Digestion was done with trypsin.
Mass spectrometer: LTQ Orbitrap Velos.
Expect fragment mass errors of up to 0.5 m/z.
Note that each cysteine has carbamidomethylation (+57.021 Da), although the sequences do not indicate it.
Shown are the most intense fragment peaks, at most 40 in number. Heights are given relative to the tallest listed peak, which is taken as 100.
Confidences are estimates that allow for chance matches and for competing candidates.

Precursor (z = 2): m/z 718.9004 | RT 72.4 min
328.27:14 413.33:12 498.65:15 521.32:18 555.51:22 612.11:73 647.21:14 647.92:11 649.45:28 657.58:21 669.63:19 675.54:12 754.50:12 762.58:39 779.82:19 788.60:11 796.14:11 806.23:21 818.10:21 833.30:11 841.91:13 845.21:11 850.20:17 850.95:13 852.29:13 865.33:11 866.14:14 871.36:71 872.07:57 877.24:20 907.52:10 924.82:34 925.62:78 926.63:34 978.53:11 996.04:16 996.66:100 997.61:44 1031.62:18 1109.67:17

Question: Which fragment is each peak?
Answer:
521.32,y5
649.45,y6 +K
762.58,y7 +L
925.62,y8 +Y
996.66,y9 +A
1109.67,y10 +I
555.51,y10 2+
612.11,y11 2+ +L
669.63,y12 2+ +D
328.27,b3 +VDL
675.54,b6 +IAY
788.60,b7 +L
1031.62,b9 +KD
907.52,y8-H2O
413.33,a4
926.63,y8 iso1
997.61,y9 iso1

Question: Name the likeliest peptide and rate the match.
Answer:
#1 VDLIAYLKDATSK, probability 99%

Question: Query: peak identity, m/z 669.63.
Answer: mz=669.63; ion=y12 2+; description=the last 12 residues (DLIAYLKDATSK), charge 2+